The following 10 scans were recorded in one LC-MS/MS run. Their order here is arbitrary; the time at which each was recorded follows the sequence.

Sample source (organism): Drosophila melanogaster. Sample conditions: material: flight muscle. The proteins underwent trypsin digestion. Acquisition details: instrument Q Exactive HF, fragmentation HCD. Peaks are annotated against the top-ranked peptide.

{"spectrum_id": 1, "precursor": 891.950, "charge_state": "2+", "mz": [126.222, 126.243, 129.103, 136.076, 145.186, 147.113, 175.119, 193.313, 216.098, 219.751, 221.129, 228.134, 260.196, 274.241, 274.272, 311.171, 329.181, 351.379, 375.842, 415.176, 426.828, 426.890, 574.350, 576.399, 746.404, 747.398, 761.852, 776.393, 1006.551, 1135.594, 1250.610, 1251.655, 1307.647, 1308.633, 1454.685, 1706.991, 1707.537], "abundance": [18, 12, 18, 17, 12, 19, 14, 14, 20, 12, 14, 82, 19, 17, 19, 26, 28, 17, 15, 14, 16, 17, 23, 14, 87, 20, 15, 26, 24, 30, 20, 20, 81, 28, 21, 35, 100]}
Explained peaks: 147.11 is y1 +K | 260.20 is y2 +L | 574.35 is y5 +SQV | 746.40 is y7 +GD | 1006.55 is y9 +LF | 1135.59 is y10 +E | 1250.61 is y11 +D | 1307.65 is y12 +G | 228.13 is b2 +LN | 329.18 is b3 +T | 129.10 is y1-H2O | 311.17 is b3-H2O | 216.10 is internal NT
Proposed sequence: LNTFGDELFGDSQVLK - firm
Recorded at 68.6 min

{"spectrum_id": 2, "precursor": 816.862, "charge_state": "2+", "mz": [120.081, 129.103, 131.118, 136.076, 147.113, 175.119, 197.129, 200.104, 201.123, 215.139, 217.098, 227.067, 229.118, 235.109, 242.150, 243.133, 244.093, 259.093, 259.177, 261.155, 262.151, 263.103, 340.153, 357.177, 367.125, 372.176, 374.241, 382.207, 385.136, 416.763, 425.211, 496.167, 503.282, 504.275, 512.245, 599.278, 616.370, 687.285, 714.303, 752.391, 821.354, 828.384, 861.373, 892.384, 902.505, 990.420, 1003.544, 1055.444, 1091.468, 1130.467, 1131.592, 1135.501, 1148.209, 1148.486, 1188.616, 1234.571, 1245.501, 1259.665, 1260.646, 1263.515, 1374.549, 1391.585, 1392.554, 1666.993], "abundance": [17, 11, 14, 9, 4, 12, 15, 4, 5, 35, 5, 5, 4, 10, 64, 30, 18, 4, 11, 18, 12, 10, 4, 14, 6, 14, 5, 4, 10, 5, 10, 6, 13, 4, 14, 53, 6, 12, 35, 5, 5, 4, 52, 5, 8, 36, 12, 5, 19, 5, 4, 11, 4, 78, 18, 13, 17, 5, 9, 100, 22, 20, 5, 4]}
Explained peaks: 175.12 is y1 +R | 262.15 is y2 +S | 425.21 is y3 +Y | 512.25 is y4 +S | 599.28 is y5 +S | 714.30 is y6 +D | 861.37 is y7 +F | 990.42 is y8 +E | 1091.47 is y9 +T | 1148.49 is y10 +G | 1263.52 is y11 +D | 1391.59 is y12 +Q | 242.15 is b3 +GAL | 1130.47 is y10-H2O | 1245.50 is y11-H2O | 1374.55 is y12-NH3 | 687.29 is y12-H2O²⁺ | 235.11 is internal FD-CO | 244.09 is internal QD | 263.10 is internal FD | 357.18 is internal LQD | 120.08 is F immonium | 136.08 is Y immonium
Proposed sequence: GALQDGTEFDSSYSR - firm
Probable co-eluting peptide: LEEAGGATSAQIELNK (2+), giving 147.11 is y1 | 243.13 is b2 | 261.16 is y2 | 372.18 is b3 | 374.24 is y3 | 503.28 is y4 | 616.37 is y5 | 1003.54 is y9 | 1188.62 is y12 | 1259.67 is y13
Recorded at 48.5 min

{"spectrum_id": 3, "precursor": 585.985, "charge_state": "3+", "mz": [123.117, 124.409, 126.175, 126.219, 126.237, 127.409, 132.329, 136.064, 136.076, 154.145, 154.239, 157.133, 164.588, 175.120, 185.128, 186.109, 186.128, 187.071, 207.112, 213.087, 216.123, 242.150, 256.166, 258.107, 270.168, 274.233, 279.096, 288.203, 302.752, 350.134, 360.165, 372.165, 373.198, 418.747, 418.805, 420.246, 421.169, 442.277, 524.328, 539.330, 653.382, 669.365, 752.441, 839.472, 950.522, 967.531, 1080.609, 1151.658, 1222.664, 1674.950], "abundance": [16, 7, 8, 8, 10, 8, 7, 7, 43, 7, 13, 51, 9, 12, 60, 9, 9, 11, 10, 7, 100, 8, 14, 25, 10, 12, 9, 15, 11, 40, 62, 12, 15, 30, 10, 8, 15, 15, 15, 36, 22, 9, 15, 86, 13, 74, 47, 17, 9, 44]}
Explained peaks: 175.12 is y1 +R | 288.20 is y2 +L | 524.33 is y4 +HV | 653.38 is y5 +E | 752.44 is y6 +V | 839.47 is y7 +S | 420.25 is y7²⁺ | 967.53 is y8 +Q | 1080.61 is y9 +L | 1151.66 is y10 +A | 669.37 is y12²⁺ +DA | 185.13 is b2 +IA | 256.17 is b3 +A | 950.52 is y8-NH3 | 157.13 is a2 | 187.07 is internal DA | 242.15 is internal LQ | 258.11 is internal DAA | 279.10 is internal YD | 350.13 is internal AYD | 421.17 is internal AAYD | 136.08 is Y immonium
Proposed sequence: IAAYDAALQSVEHVLR - firm
Recorded at 70.4 min

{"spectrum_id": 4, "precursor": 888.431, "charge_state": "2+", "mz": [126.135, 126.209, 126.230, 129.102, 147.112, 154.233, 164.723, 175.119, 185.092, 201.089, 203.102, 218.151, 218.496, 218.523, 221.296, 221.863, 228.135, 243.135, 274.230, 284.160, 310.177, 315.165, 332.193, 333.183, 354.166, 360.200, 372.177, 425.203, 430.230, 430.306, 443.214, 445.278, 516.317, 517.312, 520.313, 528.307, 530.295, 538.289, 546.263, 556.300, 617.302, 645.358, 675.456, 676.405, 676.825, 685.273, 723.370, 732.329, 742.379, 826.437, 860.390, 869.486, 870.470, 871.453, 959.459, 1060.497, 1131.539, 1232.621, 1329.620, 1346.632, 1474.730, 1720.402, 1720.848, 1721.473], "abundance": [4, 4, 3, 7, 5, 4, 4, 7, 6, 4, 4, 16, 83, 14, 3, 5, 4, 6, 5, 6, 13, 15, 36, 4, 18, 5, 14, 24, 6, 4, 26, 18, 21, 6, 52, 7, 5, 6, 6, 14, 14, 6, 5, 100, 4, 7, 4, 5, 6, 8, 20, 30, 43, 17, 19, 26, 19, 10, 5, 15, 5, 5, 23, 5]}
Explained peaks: 175.12 is y1 +R | 360.20 is y3 +GQ | 546.26 is y5 +GE | 617.30 is y6 +A | 732.33 is y7 +D | 860.39 is y8 +Q | 959.46 is y9 +V | 1060.50 is y10 +T | 1131.54 is y11 +A | 1346.63 is y13 +NT | 203.10 is b2 +TT | 430.23 is b4 +VQ | 185.09 is b2-H2O | 284.16 is b3-H2O
Proposed sequence: TTVQNTATVQDAGEGQR - firm
Recorded at 36.6 min

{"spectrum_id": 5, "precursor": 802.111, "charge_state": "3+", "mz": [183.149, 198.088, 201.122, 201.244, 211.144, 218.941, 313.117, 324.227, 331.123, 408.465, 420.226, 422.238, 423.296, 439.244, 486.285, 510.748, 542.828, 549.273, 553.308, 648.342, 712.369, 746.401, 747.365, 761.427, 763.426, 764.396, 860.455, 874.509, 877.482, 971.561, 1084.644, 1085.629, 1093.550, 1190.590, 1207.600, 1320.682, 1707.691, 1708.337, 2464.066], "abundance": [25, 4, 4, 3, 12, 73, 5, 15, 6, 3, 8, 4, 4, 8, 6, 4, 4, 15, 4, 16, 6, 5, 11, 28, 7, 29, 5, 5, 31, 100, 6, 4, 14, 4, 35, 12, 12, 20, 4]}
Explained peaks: 420.23 is y3 +C(+57.02)LK | 549.27 is y4 +E | 648.34 is y5 +V | 761.43 is y6 +L | 874.51 is y7 +I | 971.56 is y8 +P | 486.29 is y8²⁺ | 1084.64 is y9 +L | 542.83 is y9²⁺ | 422.24 is b4 | 764.40 is b7 +NDL | 877.48 is b8 +I | 1207.60 is b11 +QSD | 1320.68 is b12 +I | 747.37 is b7-NH3 | 860.46 is b8-NH3 | 183.15 is internal PI-CO | 211.14 is internal PI | 313.12 is internal QSD-H2O | 324.23 is internal ILP | 331.12 is internal QSD | 423.30 is internal PILV | 712.37 is internal PILVEC(+57.02)
Proposed sequence: NPPINDLIQSDILPILVEC(+57.02)LK - firm
Recorded at 91.3 min

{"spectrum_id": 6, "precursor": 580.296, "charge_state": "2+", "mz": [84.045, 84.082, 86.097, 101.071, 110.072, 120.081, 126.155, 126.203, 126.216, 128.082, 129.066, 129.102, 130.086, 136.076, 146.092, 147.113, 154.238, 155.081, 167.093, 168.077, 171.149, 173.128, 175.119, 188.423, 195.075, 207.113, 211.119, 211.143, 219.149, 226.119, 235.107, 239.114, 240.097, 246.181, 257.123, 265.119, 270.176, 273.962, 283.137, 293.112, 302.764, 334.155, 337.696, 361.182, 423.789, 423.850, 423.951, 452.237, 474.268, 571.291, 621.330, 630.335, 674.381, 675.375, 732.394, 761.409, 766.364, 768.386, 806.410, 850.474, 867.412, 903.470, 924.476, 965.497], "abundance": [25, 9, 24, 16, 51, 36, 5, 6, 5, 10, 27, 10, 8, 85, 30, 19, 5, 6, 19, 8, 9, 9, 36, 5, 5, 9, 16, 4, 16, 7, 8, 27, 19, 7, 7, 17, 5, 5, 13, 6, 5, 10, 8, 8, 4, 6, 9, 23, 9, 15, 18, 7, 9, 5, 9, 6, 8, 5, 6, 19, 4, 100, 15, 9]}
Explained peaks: 175.12 is y1 +R | 361.18 is y3 +GE | 474.27 is y4 +I | 621.33 is y5 +F | 806.41 is y7 +GQ | 903.47 is y8 +P | 452.24 is y8²⁺ | 257.12 is b2 +QQ | 239.11 is b2-H2O | 240.10 is b2-NH3 | 101.07 is a1 | 571.29 is precursor-H2O²⁺ | 283.14 is internal QPG | 84.05 is E-H2O immonium | 86.10 is L/I immonium | 120.08 is F immonium
Proposed sequence: QQPGQFIGER - firm
Recorded at 41.5 min

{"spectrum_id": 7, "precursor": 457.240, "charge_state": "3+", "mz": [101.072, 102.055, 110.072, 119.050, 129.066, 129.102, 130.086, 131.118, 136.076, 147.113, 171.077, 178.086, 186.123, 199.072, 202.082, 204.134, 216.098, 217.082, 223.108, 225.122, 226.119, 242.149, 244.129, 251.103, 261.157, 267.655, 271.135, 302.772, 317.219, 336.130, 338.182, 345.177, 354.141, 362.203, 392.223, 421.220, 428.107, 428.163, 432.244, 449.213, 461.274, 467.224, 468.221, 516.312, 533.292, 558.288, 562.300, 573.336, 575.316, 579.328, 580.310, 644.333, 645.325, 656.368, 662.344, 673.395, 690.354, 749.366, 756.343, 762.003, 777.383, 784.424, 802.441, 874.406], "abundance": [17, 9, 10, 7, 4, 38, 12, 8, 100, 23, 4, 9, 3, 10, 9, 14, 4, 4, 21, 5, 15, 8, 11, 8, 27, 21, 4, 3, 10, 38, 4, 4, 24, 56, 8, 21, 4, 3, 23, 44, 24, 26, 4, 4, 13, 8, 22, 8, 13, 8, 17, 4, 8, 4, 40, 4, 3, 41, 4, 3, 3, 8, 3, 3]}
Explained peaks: 147.11 is y1 +K | 261.16 is y2 +N | 362.20 is y3 +T | 461.27 is y4 +V | 575.32 is y5 +N | 662.34 is y6 +S | 217.08 is b2 +ES | 354.14 is b3 +H | 467.22 is b4 +I | 580.31 is b5 +L | 129.10 is y1-H2O | 130.09 is y1-NH3 | 244.13 is y2-NH3 | 345.18 is y3-NH3 | 558.29 is y5-NH3 | 644.33 is y6-H2O | 645.33 is y6-NH3 | 199.07 is b2-H2O | 336.13 is b3-H2O | 449.21 is b4-H2O | 562.30 is b5-H2O | 690.35 is b6-H2O | 777.38 is b7-H2O | 102.06 is a1 | 202.08 is internal SN | 216.10 is internal QS | 242.15 is internal LQ | 338.18 is internal SHI | 101.07 is Q immonium | 110.07 is H immonium
Proposed sequence: ESHILQSNVTNK - firm
Recorded at 33.3 min

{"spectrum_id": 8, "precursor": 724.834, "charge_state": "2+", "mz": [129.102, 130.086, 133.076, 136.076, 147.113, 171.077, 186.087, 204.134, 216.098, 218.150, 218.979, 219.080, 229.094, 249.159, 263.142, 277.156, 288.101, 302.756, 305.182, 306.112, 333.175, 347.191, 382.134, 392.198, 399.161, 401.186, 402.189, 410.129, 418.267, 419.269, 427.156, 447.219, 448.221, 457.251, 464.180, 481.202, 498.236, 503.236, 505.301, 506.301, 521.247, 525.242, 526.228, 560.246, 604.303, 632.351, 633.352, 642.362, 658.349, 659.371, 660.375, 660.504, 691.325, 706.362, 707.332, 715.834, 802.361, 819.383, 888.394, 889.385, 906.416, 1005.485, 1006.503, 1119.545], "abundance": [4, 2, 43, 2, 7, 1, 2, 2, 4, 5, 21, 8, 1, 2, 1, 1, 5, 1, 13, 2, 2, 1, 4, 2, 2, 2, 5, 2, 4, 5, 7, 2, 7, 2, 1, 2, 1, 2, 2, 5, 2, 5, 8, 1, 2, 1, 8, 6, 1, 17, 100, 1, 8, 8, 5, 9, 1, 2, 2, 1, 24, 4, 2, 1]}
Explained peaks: 147.11 is y1 +K | 218.15 is y2 +A | 347.19 is y3 +E | 691.33 is y6 +SQE | 819.38 is y7 +Q | 906.42 is y8 +S | 1005.49 is y9 +V | 216.10 is b2 +QS | 129.10 is y1-H2O | 130.09 is y1-NH3 | 802.36 is y7-NH3 | 401.19 is y7-H2O²⁺ | 889.39 is y8-NH3 | 427.16 is b4-NH3 | 525.24 is b5-H2O | 526.23 is b5-NH3 | 715.83 is precursor-H2O²⁺
Proposed sequence: QSNNVSQSQEEAK - firm
Recorded at 18.2 min

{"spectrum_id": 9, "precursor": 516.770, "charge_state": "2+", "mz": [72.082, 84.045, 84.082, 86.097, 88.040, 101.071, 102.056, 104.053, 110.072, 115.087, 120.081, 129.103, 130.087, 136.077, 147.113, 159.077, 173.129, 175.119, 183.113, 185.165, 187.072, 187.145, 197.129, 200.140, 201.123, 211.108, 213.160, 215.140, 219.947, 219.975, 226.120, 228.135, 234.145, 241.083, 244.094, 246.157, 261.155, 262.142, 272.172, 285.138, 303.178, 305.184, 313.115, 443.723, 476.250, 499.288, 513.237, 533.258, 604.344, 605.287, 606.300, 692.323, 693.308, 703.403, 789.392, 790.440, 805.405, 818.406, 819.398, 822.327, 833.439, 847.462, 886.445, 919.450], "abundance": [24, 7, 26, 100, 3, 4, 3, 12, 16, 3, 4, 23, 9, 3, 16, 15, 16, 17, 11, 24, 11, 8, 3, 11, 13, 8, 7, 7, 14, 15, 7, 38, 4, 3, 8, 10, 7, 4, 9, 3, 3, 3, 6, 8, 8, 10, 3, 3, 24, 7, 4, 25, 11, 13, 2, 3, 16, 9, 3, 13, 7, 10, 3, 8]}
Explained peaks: 147.11 is y1 +K | 234.15 is y2 +S | 305.18 is y3 +A | 476.25 is y5 +GN | 605.29 is y6 +E | 692.32 is y7 +S | 805.41 is y8 +L | 919.45 is y9 +N | 228.14 is b2 +LN | 129.10 is y1-H2O | 130.09 is y1-NH3 | 211.11 is b2-NH3 | 200.14 is a2 | 84.05 is E-H2O immonium | 84.08 is K-NH3 immonium | 86.10 is L/I immonium | 102.06 is E immonium
Proposed sequence: LNLSEGNASK - firm
Probable co-eluting peptide: DAGSVSTLQR (2+), giving 175.12 is y1 | 187.07 is b2 | 244.09 is b3 | 303.18 is y2 | 604.34 is y5 | 790.44 is y7 | 847.46 is y8
Recorded at 34.2 min

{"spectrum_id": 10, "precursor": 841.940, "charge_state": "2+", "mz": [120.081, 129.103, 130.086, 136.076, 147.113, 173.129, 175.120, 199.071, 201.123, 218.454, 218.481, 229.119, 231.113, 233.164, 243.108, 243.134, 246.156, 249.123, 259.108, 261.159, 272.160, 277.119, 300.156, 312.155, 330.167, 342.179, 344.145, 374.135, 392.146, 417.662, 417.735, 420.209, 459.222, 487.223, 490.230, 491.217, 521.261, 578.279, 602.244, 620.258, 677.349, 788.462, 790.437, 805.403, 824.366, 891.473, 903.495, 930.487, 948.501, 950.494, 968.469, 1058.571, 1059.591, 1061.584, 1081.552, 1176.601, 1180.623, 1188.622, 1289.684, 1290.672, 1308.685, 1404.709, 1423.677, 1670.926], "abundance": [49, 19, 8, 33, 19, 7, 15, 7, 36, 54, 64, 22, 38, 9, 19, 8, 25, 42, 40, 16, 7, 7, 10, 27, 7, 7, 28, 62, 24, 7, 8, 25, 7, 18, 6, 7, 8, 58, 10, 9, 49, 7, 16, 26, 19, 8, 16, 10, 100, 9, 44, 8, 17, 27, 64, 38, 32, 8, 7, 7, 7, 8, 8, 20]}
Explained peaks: 175.12 is y1 +R | 246.16 is y2 +A | 490.23 is y4 +ED | 805.40 is y7 +TTI | 968.47 is y8 +Y | 1081.55 is y9 +L | 1180.62 is y10 +V | 1308.69 is y11 +Q | 261.16 is b2 +LF | 1290.67 is y11-H2O | 1404.71 is y12-H2O | 233.16 is a2 | 342.18 is internal NQV | 120.08 is F immonium | 136.08 is Y immonium
Proposed sequence: LFNQVLYTTIEDAR - firm
Recorded at 69.0 min